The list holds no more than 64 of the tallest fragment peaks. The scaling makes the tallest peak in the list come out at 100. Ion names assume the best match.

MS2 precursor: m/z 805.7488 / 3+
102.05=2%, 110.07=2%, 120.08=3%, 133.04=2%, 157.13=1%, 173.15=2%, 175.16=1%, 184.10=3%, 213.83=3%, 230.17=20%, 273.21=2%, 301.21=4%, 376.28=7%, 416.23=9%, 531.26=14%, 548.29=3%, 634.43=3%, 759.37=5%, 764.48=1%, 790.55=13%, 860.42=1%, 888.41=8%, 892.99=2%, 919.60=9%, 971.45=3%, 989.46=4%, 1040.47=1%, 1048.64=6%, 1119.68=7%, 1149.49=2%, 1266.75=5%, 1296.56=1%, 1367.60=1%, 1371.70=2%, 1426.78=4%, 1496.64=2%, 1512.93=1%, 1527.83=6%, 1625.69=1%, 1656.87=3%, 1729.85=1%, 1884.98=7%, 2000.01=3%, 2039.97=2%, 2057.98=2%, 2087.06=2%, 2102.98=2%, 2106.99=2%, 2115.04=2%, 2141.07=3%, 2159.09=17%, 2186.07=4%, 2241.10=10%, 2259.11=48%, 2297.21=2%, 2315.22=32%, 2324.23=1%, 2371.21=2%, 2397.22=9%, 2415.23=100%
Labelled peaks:
* 376.28 = y1+
* 790.55 = y3+
* 919.60 = y4+
* 1048.64 = y5+
* 1119.68 = y6+
* 1266.75 = y7+
* 1426.78 = y8+
* 1527.83 = y9+
* 1656.87 = y10+
* 1884.98 = y11+
* 2000.01 = y12+
* 2115.04 = y13+
* 301.21 = b1+
* 416.23 = b2+
* 531.26 = b3+
* 759.37 = b4+
* 888.41 = b5+
* 989.46 = b6+
* 1149.49 = b7+
* 1296.56 = b8+
* 1367.60 = b9+
* 1496.64 = b10+
* 1625.69 = b11+
* 2039.97 = b13+
* 971.45 = b6-H2O+
* 273.21 = a1+
* 860.42 = a5+
* 2415.23 = p+
* 102.05 = immonium E
* 120.08 = immonium F
* 133.04 = immonium C(cam)
* 230.17 = whole tag
Interpretation: (+229.16)-ADDK(+100.02)ETC(+57.02)FAEEGK(+229.16)K(+229.16)
Estimated probability: 0.90
Mods: a TMT 6/10/11-plex tag on the N-terminus, succinylation on K4, carbamidomethylation on C7, a TMT 6/10/11-plex tag on K13 and a TMT 6/10/11-plex tag on K14
Formula: C95[13C]12H170N21[15N]3O36S
Monoisotopic mass: 2414.2244 Da
Error: +0.1 ppm
Intensity explained: 61%
Bonds covered: 12 of 13
Source protein: Albumin (ALB, P02768)
Position in protein: 585-598

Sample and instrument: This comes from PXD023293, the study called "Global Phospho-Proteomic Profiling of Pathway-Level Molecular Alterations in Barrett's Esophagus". Sampled organism(s): Homo sapiens. Recorded for this sample: material: esophageal biopsy; multiplexed: Barrett's esophagus, paired adjacent normal and non-Barrett's control biopsies. Enzyme: trypsin. Mass spectrometer: Q Exactive HF-X. Fragment m/z values are singly charged equivalents where a charge could be assigned, and as recorded otherwise.